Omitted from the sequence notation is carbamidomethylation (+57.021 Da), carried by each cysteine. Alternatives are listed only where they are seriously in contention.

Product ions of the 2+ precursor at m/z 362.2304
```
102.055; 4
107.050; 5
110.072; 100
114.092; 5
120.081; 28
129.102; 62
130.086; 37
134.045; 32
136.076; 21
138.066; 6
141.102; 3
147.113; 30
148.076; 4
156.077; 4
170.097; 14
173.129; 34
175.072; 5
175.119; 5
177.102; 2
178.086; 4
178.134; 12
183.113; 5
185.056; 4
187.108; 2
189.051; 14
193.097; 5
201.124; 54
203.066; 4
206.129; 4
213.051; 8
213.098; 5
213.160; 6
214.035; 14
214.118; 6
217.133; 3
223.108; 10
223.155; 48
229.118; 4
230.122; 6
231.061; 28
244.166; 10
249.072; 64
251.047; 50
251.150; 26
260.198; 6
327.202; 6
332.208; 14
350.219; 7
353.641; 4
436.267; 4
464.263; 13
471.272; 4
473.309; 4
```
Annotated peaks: 110.072 imm. H | 129.102 y_1-H2O+ | 223.155 a_2+ | 130.086 y_1-NH3+ | 147.113 y_1+ | 251.150 b_2+ | 332.208 b_3-H2O+ | 464.263 b_5+ | 350.219 b_3+ | 260.198 y_2+ | 327.202 internal LVGG | 214.118 internal VGG | 436.267 a_5+ | 473.309 y_5+
Possible identities:
- HLVGGIK (confidence 0.40)
- HIVGGLK (confidence 0.40)

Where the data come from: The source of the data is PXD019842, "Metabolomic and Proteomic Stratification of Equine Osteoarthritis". Derived from Equus caballus. Conditions of this sample: material: synovial fluid; extract: ProteoMiner depleted. The proteins had been digested by trypsin. The measurements were made on Q Exactive.